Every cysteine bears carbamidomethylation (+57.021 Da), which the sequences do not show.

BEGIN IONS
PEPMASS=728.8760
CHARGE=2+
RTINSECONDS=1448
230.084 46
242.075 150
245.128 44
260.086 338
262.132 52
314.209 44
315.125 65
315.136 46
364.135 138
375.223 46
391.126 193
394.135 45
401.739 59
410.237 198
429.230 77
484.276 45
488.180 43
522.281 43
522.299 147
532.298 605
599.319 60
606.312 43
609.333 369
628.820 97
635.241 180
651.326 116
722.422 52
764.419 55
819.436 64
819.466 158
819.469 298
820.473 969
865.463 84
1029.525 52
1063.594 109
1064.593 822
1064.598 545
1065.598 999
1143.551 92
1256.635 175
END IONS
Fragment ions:
375.223: y3+ +LDK
522.299: y4+ +F
651.326: y5+ +E
764.419: y6+ +I
865.463: y7+ +T
1143.551: y9+ +DY
1256.635: y10+ +L
628.820: y10++
314.209: b3+ +TVL
429.230: b4+ +D
Best match: TVLDYTIEFLDK
Assignment confidence: 90%
Modified residues: none
Elemental formula: C68H105N13O22
Theoretical neutral mass: 1455.7497 Da
Matched intensity: 12%
Backbone bonds with an ion: 8 of 11
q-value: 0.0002
Source protein: Probable ATP-dependent kinase TDA10 (TDA10, P42938)
Location: 7-18

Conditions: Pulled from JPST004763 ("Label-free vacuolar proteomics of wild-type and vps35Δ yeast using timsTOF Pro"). The biological source of the sample is Saccharomyces cerevisiae. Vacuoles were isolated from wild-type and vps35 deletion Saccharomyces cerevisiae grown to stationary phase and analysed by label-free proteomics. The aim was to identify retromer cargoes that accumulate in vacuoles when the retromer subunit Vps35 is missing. Sample details: strain: BY4741; material: isolated vacuoles; genotype: vps35 deletion; time: stationary phase. Digestion of the proteins employed trypsin. Acquisition was done on timsTOF Pro.